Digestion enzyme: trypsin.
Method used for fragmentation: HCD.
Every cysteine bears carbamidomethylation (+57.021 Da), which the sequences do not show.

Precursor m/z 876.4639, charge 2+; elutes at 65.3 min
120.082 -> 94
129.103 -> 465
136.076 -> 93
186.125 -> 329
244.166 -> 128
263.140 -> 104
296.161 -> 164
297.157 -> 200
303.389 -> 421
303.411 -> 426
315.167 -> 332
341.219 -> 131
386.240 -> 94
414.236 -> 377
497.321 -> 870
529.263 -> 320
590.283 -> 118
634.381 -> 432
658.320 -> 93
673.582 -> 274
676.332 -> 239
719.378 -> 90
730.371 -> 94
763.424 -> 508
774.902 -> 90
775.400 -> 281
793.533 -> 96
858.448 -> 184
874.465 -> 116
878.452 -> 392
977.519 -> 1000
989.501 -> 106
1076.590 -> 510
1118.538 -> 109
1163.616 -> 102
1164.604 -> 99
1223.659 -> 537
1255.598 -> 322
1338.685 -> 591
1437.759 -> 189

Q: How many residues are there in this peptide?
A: Its length is 15 residues.

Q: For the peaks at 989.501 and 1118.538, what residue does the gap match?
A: The gap comes to 129.037. The residue that fits is glutamate (E), residue mass 129.043.

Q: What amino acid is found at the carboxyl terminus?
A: Lysine, K.

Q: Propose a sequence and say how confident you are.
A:
1. GKEVDFVVDEHPRPK (confident)

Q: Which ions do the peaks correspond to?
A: y2 at 244.17, y4 at 497.32, y5 at 634.38, y6 at 763.42, y7 at 878.45, y8 at 977.52, y9 at 1076.59, y10 at 1223.66, y11 at 1338.69, y12 at 1437.76, y12(2+) at 719.38, b2 at 186.13, b3 at 315.17, b4 at 414.24, b5 at 529.26, b6 at 676.33, b7 at 775.40, b8 at 874.47, b9 at 989.50, b10 at 1118.54, b11 at 1255.60, y1-H2O at 129.10, y13-H2O(2+) at 774.90, b3-H2O at 297.16, b6-H2O at 658.32, a4 at 386.24, imm(F) at 120.08